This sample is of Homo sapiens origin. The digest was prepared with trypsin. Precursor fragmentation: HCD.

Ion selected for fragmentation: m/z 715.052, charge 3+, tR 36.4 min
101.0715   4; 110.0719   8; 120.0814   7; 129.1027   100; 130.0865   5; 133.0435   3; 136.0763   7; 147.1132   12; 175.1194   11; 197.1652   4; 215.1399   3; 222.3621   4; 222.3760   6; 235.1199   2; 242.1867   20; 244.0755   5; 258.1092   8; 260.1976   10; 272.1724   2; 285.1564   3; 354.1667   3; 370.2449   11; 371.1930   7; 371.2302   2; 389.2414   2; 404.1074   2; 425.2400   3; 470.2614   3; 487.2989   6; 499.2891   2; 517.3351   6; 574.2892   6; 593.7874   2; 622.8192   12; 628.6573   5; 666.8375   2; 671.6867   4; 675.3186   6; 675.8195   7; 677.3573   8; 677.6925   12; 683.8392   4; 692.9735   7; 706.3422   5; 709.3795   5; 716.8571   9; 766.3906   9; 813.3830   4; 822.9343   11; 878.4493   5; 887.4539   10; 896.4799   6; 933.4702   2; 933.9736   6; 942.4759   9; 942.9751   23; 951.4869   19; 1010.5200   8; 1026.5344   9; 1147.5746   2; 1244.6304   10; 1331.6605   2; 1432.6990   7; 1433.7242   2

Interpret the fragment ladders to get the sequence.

The precursor at m/z 715.052, charge 3+, has a neutral mass of 2142.134 Da.

y series from the C-terminal end, starting value H2O + H+ (19.018):
y1 147.1132: +128.0954 = K
y2 260.1976: +113.0844 = L/I
y3 389.2414: +129.0438 = E
y4 517.3351: +128.0937 = K
y? 896.4799: +379.1448 = an unread stretch
y? 1010.5200: +114.0401 = N
y? 1147.5746: +137.0546 = H
y? 1244.6304: +97.0558 = P
y? 1331.6605: +87.0301 = S
y? 1432.6990: +101.0385 = T
Remainder from the last y ion to MH+: 710.44 = an unread stretch

In the b series, reading runs from the N-terminus and begins at a proton (1.007):
b2 242.1867: +241.1794 = possibly K + L/I
b3 370.2449: +128.0582 = Q
b4 499.2891: +129.0442 = E

The complement of y 1432.6990 lies 212.16 from b 499.2891: possibly L/I + V

So far the sequence reads {241.1794}QE{212.16}TSPHN{379.1448}KELK, with masses in place of the unread parts. Each L may be isoleucine.

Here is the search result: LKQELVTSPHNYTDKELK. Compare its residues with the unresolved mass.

The gap of 241.1794 is LK, calculated 241.179.
The gap of 212.16 is LV, calculated 212.152.
The gap of 379.1448 is YTD, calculated 379.138.
Its calculated mass is 2142.132 Da, and the precursor gives 2142.134.

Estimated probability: 99%
Ion assignments: y1 147.1132; y2 260.1976; y3 389.2414; y4 517.3351; y7 896.4799; y8 1010.5200; y9 1147.5746; y9^2 574.2892; y10 1244.6304; y10^2 622.8192; y11 1331.6605; y12 1432.6990; y12^2 716.8571; y13^2 766.3906; y14^2 822.9343; y15^2 887.4539; y16^2 951.4869; y17^3 677.3573; b2 242.1867; b3 370.2449; b4 499.2891; b16^2 942.4759; y1-H2O 129.1027; y1-NH3 130.0865; y3-H2O 371.2302; y16-NH3^2 942.9751; b16-H2O^2 933.4702; b16-NH3^2 933.9736; parent-NH3^3 709.3795; PH internal 235.1199; QE internal 258.1092; QEL internal 371.1930; QELV internal 470.2614; imm. Q 101.0715; imm. H 110.0719; imm. Y 136.0763; y17^3 13C 677.6925